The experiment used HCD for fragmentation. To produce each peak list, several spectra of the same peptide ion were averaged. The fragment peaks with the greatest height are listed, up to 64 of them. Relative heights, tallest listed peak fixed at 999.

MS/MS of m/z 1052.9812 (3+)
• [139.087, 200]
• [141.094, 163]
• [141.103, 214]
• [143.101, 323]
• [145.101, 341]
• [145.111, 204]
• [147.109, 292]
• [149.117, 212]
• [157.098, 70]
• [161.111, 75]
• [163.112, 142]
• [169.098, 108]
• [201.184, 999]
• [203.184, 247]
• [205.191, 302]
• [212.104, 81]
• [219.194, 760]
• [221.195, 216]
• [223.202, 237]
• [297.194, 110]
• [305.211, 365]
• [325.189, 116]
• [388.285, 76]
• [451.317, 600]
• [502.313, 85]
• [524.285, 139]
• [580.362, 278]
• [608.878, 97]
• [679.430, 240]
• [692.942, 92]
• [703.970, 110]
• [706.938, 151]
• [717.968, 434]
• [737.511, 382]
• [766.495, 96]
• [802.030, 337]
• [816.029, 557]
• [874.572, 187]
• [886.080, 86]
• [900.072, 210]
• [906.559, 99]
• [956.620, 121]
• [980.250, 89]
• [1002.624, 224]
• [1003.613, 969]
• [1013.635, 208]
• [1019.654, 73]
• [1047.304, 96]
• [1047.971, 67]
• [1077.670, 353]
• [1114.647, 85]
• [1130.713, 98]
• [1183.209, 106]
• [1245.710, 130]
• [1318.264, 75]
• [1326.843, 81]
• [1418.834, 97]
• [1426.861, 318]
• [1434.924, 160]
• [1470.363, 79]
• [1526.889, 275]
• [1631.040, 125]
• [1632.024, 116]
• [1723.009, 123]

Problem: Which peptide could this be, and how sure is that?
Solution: (itraq8)-K(itraq8)HQK(itraq8)PVPALNQPGGIVEK(itraq8)
Estimated confidence: 99%

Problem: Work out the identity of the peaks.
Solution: 451.317 = y1, 580.362 = y2, 679.430 = y3, 906.559 = y6, 1003.613 = y7, 502.313 = y7(2+), 1245.710 = y9, 1526.889 = y12, 1723.009 = y14, 737.511 = b1, 874.572 = b2, 1002.624 = b3, 1434.924 = b4, 717.968 = b4(2+), 766.495 = b5(2+), 1631.040 = b6, 816.029 = b6(2+), 900.072 = b8(2+), 956.620 = b9(2+), 1013.635 = b10(2+), 1077.670 = b11(2+), 1183.209 = b14(2+), 1114.647 = y8-NH3, 1047.304 = prec-NH3(3+), 141.103 = int PA-CO, 169.098 = int PA, 212.104 = int PGG, 325.189 = int PGGI, 524.285 = int PALNQ, 305.211 = whole tag, 1632.024 = b6 13C

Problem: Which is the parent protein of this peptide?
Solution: Large ribosomal subunit protein uL24 (rplX, P60624), residues 44 to 61.

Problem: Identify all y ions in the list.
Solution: y1, y2, y3, y6, y7, y9, y12 and y14.

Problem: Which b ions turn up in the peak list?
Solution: b1, b2, b3, b4, b5, b6, b8, b9, b10, b11 and b14.

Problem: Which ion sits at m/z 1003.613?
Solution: m/z 1003.613: y7, the last 7 residues (PGGIVEK), charge 1+.